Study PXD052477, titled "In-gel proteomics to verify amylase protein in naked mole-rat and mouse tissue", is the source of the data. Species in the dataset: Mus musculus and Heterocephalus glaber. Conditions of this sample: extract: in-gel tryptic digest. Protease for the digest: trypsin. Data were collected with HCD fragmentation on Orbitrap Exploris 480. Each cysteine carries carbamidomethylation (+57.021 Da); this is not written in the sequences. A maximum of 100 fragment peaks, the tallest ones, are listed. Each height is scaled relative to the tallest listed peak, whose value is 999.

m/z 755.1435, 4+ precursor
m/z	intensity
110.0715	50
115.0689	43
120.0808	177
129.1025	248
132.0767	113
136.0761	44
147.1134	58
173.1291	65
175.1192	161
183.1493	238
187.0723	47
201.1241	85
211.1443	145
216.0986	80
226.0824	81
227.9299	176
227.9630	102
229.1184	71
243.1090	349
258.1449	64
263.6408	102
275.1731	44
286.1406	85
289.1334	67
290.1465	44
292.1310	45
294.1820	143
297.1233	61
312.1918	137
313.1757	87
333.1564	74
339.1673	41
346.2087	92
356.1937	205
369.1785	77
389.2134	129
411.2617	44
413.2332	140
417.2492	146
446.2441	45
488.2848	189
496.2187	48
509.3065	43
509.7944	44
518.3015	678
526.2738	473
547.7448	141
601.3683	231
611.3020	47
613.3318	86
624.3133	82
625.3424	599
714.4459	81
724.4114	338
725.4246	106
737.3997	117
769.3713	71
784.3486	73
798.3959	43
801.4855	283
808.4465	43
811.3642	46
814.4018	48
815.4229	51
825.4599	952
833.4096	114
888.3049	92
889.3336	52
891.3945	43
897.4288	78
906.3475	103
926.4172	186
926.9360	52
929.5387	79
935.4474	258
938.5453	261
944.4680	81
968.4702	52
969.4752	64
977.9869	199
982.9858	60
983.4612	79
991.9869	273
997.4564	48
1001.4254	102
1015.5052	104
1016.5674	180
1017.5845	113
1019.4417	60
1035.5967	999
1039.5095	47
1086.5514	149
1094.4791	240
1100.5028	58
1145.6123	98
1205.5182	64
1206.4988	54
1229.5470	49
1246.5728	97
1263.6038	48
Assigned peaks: y1 +R = 175.1192, y2 +D = 290.1465, y3 +V = 389.2134, y4 +H = 526.2738, y4(2+) = 263.6408, y5 +V = 625.3424, y5(2+) = 313.1757, y6 +V = 724.4114, y7 +T = 825.4599, y7(2+) = 413.2332, y8 +I = 938.5453, y9 +P = 1035.5967, y9(2+) = 518.3015, b2 +NQ = 243.1090, b3 +L = 356.1937, b5 +KE = 613.3318, b7 +TT = 815.4229, b8 +E = 944.4680, b9 +A = 1015.5052, b10 +A = 1086.5514, b11 +C = 1246.5728, b13(2+) +KY = 769.3713, b17(2+) = 935.4474, b18(2+) +L = 991.9869, y9-H2O = 1017.5845, b2-NH3 = 226.0824, b3-NH3 = 339.1673, b11-NH3 = 1229.5470, b17-NH3(2+) = 926.9360, b18-H2O(2+) = 982.9858, int TV-CO = 173.1291, int LP-CO = 183.1493, int TV = 201.1241, int LP = 211.1443, int KE = 258.1449, int CK = 289.1334, int YGA = 292.1310, int PIT-H2O = 294.1820, int PIT = 312.1918, int GAFG = 333.1564, int PITV = 411.2617, immonium H = 110.0715, immonium F = 120.0808, immonium Y = 136.0761
Sequence: NQLKETTEAACKYGAFGLPITVVHVDR
Chance of being right: 0.99
Mods: only the fixed ones
Theoretical neutral mass: 3016.5440 Da
Share of listed intensity explained: 62%
Bonds covered: 19 of 26
Source protein: Glutathione S-transferase kappa (Gstk1, A0AAX6RII6)
Position in protein: 192-218
Species: Heterocephalus glaber
Residues whose order the peaks leave open: N1-Q2, K4-E5, K12-Y13, G14-G17